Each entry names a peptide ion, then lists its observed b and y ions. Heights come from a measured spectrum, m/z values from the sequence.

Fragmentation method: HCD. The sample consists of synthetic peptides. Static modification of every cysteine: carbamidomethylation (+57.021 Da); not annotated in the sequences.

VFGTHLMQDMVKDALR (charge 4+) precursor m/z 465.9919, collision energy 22
247.144, 7 "b2"
271.640, 1 "b5++"
359.240, 1 "y3"
416.739, 3 "y7++"
457.731, 1 "b8++"
474.267, 2 "y4"
486.251, 5 "y12+++"
515.245, 1 "b9++"
519.934, 1 "y13+++"
538.282, 1 "y9++"
538.941, 84 "y14+++"
587.964, 100 "y15+++"
602.362, 2 "y5"
603.802, 5 "y10++"
660.344, 5 "y11++"
728.874, 1 "y12++"

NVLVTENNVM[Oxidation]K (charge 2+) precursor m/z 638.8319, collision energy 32
147.113, 4 "y1"
214.119, 100 "b2"
294.148, 17 "y2"
327.203, 67 "b3"
393.217, 7 "y3"
426.200, 3 "y7++"
426.271, 5 "b4"
475.734, 1 "y8++"
507.260, 6 "y4"
527.319, 1 "b5"
532.276, 1 "y9++"
621.302, 14 "y5"
750.345, 12 "y6"
770.404, 6 "b7"
851.393, 66 "y7"
950.461, 45 "y8"
983.516, 1 "b9"
1063.545, 43 "y9"

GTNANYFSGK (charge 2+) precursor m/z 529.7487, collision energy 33
147.113, 18 "y1"
159.076, 30 "b2"
204.134, 41 "y2"
273.119, 14 "b3"
291.166, 100 "y3"
301.153, 1 "y5++"
344.156, 8 "b4"
358.174, 1 "y6++"
393.693, 1 "y7++"
438.235, 76 "y4"
450.714, 1 "y8++"
458.199, 1 "b5"
501.238, 1 "y9++"
601.298, 67 "y5"
621.263, 1 "b6"
715.341, 64 "y6"
786.378, 51 "y7"
900.421, 41 "y8"

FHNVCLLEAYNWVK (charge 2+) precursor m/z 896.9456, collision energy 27
147.113, 9 "y1"
246.181, 13 "y2"
285.135, 100 "b2"
399.178, 38 "b3"
432.261, 11 "y3"
498.246, 25 "b4"
542.766, 6 "b9++"
546.303, 15 "y4"
658.277, 10 "b5"
709.367, 13 "y5"
771.361, 14 "b6"
774.359, 15 "b12++"
780.404, 17 "y6"
823.411, 36 "y13++"
823.893, 21 "b13++"
884.445, 16 "b7"
909.446, 23 "y7"
1013.487, 13 "b8"
1022.531, 20 "y8"
1084.524, 15 "b9"
1135.615, 10 "y9"
1247.588, 12 "b10"
1295.645, 44 "y10"
1361.631, 21 "b11"
1394.714, 17 "y11"
1508.757, 54 "y12"
1547.710, 9 "b12"
1646.778, 5 "b13"